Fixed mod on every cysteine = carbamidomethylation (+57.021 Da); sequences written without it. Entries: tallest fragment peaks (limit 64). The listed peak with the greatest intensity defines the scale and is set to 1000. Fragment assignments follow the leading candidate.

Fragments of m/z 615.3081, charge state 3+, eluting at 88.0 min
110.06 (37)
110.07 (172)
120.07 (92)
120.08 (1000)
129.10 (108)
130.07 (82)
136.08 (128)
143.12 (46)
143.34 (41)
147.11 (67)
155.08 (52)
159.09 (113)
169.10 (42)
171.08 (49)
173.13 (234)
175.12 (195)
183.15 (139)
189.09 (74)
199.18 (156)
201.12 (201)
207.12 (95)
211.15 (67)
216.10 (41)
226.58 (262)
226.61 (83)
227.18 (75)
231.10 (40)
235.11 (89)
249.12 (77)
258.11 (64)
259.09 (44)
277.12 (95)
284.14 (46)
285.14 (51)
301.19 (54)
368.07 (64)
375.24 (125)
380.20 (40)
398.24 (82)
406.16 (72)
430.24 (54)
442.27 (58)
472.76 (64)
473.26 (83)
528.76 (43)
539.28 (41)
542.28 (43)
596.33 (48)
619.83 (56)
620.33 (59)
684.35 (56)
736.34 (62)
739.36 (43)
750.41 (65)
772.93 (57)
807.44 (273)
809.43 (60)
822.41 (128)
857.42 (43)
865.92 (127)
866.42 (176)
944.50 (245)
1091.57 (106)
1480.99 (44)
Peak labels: y1 +R (175.12), y3 +TV (375.24), y6 +LFD (750.41), y7 +G (807.44), y8 +H (944.50), y8++ (472.76), y9 +F (1091.57), y10++ +F (619.83), y11++ +E (684.35), y13++ +FE (822.41), y14++ +S (865.92), b2 +IS (201.12), y14-NH3++ (857.42), a2 (173.13), SF-CO internal (207.12), SF internal (235.11), FE-CO internal (249.12), FE internal (277.12), FH internal (285.14), FEE internal (406.16), immonium H (110.07), immonium F (120.08), y10++ 13C (620.33), y14++ 13C (866.42)
Best candidate: ISFEEFFHGLFDTVR
Confidence: 0.99
Modified residues: none
Precursor neutral mass: 1842.902 Da
Stretches of unproven order: F3-E4, L10-D12, T13-V14

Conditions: In terms of species, the sample is from Arabidopsis thaliana. Recorded for this sample: strain: Col-0; genotype: wild type; treatment: 15N metabolic labelling. Proteins were cut into peptides with trypsin. Instrument used: Orbitrap Exploris 240. Fragmentation used: HCD.